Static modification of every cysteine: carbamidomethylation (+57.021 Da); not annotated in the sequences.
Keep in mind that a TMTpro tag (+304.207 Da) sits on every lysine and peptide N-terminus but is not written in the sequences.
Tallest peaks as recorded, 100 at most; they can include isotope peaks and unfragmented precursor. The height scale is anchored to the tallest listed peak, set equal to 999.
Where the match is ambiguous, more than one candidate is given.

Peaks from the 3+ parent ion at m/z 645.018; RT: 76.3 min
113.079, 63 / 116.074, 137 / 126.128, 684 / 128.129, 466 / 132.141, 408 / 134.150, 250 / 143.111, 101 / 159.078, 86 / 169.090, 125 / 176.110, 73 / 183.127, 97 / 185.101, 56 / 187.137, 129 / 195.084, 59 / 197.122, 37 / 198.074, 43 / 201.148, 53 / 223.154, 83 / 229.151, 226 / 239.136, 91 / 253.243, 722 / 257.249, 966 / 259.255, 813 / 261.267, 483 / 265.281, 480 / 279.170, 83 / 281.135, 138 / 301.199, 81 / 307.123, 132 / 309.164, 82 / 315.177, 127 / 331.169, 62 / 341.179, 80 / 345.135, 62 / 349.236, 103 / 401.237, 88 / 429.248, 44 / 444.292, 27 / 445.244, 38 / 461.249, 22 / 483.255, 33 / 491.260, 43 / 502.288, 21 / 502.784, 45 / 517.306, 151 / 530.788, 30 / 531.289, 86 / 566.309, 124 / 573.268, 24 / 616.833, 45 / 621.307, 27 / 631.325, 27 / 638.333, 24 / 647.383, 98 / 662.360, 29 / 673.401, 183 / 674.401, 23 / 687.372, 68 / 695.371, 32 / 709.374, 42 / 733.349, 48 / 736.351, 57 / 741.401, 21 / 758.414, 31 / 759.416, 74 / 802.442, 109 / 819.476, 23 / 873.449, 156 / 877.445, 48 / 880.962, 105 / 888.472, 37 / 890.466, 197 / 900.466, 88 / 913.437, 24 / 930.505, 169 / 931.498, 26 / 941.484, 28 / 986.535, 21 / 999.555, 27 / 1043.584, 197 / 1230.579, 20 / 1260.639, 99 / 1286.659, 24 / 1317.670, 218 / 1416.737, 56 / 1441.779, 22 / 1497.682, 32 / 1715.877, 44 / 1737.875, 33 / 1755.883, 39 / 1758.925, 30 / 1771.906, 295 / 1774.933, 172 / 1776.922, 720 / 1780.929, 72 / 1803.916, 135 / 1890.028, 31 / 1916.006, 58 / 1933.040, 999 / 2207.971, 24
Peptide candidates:
1. RADGADLGAEGVTLQR: 0.99
Theoretical neutral mass: 1932.0349 Da
Cleavages seen: 9 of 15
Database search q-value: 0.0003
Species: Cricetulus griseus
Precursor neutral mass: 1932.032 Da
Identified fragments: 126.128 [reporter] | 128.129 [reporter] | 132.141 [reporter] | 134.150 [reporter] | 502.288 [b7++] | 517.306 [y4+] | 530.788 [b8++] | 566.309 [b9++] | 647.383 [b3+] | 673.401 [y6+] | 674.401 [y6+ iso1] | 687.372 [b4-NH3+] | 758.414 [b5-NH3+] | 802.442 [y7+] | 873.449 [b6-NH3+] | 890.466 [b6+] | 930.505 [y9+] | 986.535 [b7-NH3+] | 1043.584 [y10+] | 1260.639 [b10+] | 1286.659 [y13+] | 1317.670 [b11+] | 1416.737 [b12+] | 1758.925 [b15+] | 1933.040 [parent+]

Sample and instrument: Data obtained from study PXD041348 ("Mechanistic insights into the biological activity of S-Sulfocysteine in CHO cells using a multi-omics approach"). The sample is from Cricetulus griseus. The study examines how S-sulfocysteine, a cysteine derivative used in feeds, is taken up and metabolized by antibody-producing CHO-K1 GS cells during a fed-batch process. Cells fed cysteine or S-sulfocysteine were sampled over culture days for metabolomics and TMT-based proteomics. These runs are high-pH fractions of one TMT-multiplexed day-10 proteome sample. The digest was prepared with trypsin. These spectra were measured on timsTOF Pro.